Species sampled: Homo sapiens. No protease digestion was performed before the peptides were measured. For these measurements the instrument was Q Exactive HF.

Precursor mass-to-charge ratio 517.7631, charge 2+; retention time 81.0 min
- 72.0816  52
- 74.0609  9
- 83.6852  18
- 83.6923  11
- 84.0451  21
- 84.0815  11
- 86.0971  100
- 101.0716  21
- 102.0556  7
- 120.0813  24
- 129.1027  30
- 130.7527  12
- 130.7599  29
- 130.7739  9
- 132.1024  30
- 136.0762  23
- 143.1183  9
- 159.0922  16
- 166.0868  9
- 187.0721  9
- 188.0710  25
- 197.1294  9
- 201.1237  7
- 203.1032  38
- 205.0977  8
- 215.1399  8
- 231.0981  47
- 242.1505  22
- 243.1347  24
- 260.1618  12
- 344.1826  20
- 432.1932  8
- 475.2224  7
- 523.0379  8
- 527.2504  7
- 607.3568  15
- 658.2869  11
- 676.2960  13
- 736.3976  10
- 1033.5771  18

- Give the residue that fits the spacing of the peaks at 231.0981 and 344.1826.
  The gap comes to 113.0845. The residue that fits is leucine or isoleucine (L/I), residue mass 113.0841.

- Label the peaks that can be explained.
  [(132.1024, "y1"), (260.1618, "y2"), (231.0981, "b2"), (344.1826, "b3"), (475.2224, "b4"), (676.2960, "b6"), (242.1505, "y2-H2O"), (243.1347, "y2-NH3"), (658.2869, "b6-H2O"), (74.0609, "a1"), (203.1032, "a2"), (432.1932, "MSNV internal"), (72.0816, "V immonium"), (84.0451, "E-H2O immonium"), (86.0971, "L/I immonium"), (101.0716, "Q immonium"), (102.0556, "E immonium")]

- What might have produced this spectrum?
  TEIMSNVQL
Confidence: 99%
Other possibilities: none

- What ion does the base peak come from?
  The identity of the m/z 86.0971 peak is L/I immonium: the immonium ion of leucine or isoleucine.

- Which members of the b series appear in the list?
  b2, b3, b4 and b6.

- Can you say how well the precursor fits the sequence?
  The error is +0.2 ppm, given a calculated m/z of 517.7630.

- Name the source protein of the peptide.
  26S proteasome non-ATPase regulatory subunit 2 (PSMD2, Q13200), residues 318 to 326.